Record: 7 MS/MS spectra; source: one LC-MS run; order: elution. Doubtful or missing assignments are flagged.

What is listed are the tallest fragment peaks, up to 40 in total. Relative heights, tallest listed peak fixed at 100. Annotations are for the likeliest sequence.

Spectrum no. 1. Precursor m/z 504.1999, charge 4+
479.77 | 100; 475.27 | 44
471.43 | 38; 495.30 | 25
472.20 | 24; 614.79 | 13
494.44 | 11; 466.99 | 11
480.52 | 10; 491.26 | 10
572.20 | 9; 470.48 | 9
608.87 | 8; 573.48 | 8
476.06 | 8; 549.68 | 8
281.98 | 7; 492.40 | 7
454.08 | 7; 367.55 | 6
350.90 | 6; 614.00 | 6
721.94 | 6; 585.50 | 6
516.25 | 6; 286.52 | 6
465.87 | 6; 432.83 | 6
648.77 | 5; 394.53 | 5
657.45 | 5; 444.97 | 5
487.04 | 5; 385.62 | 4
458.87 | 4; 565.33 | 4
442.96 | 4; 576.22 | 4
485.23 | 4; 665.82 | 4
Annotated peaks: 485.23 = y5; 572.20 = y6 +S; 458.87 = y9^2+ +ESQ; 516.25 = y10^2+ +D; 549.68 = b9^2+; 721.94 = b12^2+ +ESQ; 665.82 = y13-H3PO4^2+; 608.87 = b11-H3PO4^2+; 479.77 = parent-H3PO4^4+
Candidates:
  GRKDEDS(+79.97)DDESQSSHGGK, probability 98%
Molecular formula: C73H117N26O39P
Monoisotopic mass: 2012.7709 Da
Mass error: -0.2 ppm
Bond coverage: 4 of 17
Taxon: Mus musculus

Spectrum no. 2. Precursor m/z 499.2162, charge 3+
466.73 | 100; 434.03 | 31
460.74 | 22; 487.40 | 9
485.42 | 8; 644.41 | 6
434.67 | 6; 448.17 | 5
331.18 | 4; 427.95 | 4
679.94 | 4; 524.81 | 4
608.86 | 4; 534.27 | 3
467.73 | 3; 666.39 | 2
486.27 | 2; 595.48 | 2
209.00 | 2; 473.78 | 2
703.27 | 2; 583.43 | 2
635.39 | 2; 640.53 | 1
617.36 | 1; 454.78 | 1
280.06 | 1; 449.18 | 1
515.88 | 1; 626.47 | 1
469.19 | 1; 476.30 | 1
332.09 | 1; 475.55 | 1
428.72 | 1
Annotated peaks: 331.18 = y3 +PSK; 524.81 = y9^2+; 608.86 = y11^2+ +PA; 644.41 = y12^2+ +A; 679.94 = y13^2+ +A; 448.17 = b5; 534.27 = b11-H3PO4^2+; 666.39 = b13-H2O^2+; 466.73 = parent-H3PO4^3+; 449.18 = b5 isotope
Candidates:
  HAAPAPSAKS(+79.97)S(+79.97)PSK, probability 45%
  HAAPAPS(+79.97)AKSS(+79.97)PSK, probability 45%
  HAAPAPS(+79.97)AKS(+79.97)SPSK, probability 10%
Taxon: Mus musculus

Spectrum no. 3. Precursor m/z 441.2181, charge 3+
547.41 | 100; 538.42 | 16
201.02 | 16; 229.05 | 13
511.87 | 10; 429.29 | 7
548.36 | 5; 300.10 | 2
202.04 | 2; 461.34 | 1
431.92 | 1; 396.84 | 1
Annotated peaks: 511.87 = y9^2+; 547.41 = y10^2+ +A; 229.05 = b2 +DI; 201.02 = a2 or b4^2+; 538.42 = y10-H2O^2+ or b10^2+
Candidates:
  DIATEKPGS(+79.97)PVK, probability 90%
Molecular formula: C54H93N14O22P
Monoisotopic mass: 1320.6326 Da
Mass error: -0.1 ppm
Bond coverage: 2 of 11
Taxon: Mus musculus

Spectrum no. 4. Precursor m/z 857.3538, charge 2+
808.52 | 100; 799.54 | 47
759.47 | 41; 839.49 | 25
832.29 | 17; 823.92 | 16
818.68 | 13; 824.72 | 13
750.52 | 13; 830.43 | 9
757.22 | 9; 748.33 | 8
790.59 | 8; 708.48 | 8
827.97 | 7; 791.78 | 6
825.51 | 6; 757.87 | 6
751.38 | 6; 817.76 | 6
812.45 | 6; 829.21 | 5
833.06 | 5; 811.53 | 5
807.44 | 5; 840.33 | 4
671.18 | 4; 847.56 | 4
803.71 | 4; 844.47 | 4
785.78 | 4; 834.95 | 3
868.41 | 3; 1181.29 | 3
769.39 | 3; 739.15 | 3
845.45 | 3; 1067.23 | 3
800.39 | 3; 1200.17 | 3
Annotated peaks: 757.22 = y14^2+; 748.33 = b8; 847.56 = b9 +V; 769.39 = y7-H3PO4; 868.41 = y8-H3PO4; 830.43 = b9-NH3; 808.52 = parent-H3PO4^2+
Candidates:
  SLSGSTNTVS(+79.97)S(+79.97)EGVTK, probability 40%
  SLSGSTNTVS(+79.97)SEGVT(+79.97)K, probability 25%
  SLSGSTNTVSS(+79.97)EGVT(+79.97)K, probability 20%
  another sequence or form, probability 15%
Taxon: Mus musculus

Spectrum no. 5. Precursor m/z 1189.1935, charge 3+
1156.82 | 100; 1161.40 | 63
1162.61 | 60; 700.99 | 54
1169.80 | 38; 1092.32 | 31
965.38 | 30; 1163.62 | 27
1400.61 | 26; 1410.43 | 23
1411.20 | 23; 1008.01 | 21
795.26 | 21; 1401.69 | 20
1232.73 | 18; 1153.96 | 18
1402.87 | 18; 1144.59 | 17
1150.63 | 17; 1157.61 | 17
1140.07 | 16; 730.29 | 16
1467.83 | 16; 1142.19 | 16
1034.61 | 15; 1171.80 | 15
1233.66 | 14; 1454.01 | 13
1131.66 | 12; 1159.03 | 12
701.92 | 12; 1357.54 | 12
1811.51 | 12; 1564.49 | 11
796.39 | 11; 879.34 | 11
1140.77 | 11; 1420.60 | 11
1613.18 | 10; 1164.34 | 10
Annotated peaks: 795.26 = y8; 965.38 = y10 +AV; 1161.40 = y12 +PV; 1400.61 = y15 +PAA; 700.99 = y15^2+; 879.34 = y18^2+ +LDQ; 1410.43 = y26^2+; 1131.66 = b19^2+; 1613.18 = y30-H3PO4^2+; 730.29 = b7-NH3; 1034.61 = b18-H3PO4^2+; 1153.96 = b21-H3PO4^2+; 1420.60 = b26-H2O^2+; 1156.82 = parent-H3PO4^3+; 796.39 = y8 isotope; 1401.69 = y15 isotope
Candidates:
  AGNLYDIS(+79.97)EDNS(+79.97)LQELDQPAAPVAVSSNASTTK, probability 65%
  AGNLY(+79.97)DIS(+79.97)EDNSLQELDQPAAPVAVSSNASTTK, probability 15%
  AGNLY(+79.97)DISEDNS(+79.97)LQELDQPAAPVAVSSNASTTK, probability 10%
Taxon: Mus musculus

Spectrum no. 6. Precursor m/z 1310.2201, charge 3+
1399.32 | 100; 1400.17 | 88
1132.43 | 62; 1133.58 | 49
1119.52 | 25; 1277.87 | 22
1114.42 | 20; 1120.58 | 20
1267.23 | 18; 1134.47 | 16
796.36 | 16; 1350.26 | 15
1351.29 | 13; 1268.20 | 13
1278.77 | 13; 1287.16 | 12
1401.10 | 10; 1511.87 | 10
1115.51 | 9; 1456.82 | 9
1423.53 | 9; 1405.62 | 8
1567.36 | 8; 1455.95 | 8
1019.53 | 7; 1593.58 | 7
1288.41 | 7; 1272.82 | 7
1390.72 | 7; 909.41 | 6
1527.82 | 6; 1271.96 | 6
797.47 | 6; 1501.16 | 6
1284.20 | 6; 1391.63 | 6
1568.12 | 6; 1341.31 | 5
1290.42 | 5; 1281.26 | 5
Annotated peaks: 796.36 = y8; 909.41 = y9 +L; 1119.52 = y11 +PL; 1267.23 = y23^2+; 1399.32 = y25^2+ +PS(+79.97); 1455.95 = y26^2+ +I; 1019.53 = b10; 1132.43 = b11 +I; 1405.62 = b25^2+; 1114.42 = b11-H2O; 1350.26 = y25-H3PO4^2+ or y24^2+; 1567.36 = b28^2+ or y29-H3PO4^2+; 1277.87 = parent-H3PO4^3+; 797.47 = y8 isotope; 1120.58 = y11 isotope; 1133.58 = b11 isotope
Candidates:
  LPQSGSQSSM(+15.99)IPS(+79.97)PPEDDEEEDNDEPLLSGFGDVSK, probability 60%
  another sequence or form, probability 40%

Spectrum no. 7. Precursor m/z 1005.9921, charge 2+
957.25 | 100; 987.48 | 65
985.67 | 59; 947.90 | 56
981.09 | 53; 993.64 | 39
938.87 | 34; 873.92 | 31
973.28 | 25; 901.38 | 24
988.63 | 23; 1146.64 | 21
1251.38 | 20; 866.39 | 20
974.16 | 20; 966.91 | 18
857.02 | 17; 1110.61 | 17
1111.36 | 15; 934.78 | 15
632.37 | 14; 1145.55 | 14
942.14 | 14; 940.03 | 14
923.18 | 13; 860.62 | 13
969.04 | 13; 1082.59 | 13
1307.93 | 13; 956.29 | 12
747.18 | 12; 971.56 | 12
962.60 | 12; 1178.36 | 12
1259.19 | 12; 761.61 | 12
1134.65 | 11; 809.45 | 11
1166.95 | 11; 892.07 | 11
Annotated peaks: 866.39 = y8; 1145.55 = b10; 957.25 = parent-H3PO4^2+
Candidates:
  AQALVQYLEEPLT(+79.97)QVAAS, probability 45%
  NSMEKYLNGPAEC(+57.02)TIKR, probability 5%
  another sequence or form, probability 50%

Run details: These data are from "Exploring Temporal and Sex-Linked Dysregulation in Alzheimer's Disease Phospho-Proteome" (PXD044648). The sample comes from Mus musculus. Global hippocampal phosphoproteome profiling of the 5XFAD familial Alzheimer's disease mouse model versus wild-type mice across three ages (three, six and nine months) with equal numbers of males and females. These runs belong to the nine-month time point. Conditions of this sample: material: hippocampus; time: 9 months of age; extract: TiO2-enriched phosphopeptides. The digesting enzyme was trypsin. MS/MS on LTQ Orbitrap Elite, fragmentation by CID. Fragment m/z values are accurate only to about 0.5.